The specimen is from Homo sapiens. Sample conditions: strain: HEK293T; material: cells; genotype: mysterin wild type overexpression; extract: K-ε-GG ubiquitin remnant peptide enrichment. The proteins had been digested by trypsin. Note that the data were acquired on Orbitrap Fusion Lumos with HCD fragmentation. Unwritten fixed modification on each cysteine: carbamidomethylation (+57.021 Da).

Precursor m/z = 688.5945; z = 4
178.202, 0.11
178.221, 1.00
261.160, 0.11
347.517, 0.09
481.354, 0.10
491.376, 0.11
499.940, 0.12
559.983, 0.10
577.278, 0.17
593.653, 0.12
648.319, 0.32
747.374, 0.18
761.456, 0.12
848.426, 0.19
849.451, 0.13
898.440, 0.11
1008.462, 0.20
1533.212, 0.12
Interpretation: QATGGAAK(gg)VSQFLVDGVCTVANCVGK [0.60]
Measured neutral mass: 2750.349 Da
Fragment ions:
- 648.319: y6
- 1008.462: y9
- 848.426: y8
- 747.374: y7
- 577.278: y5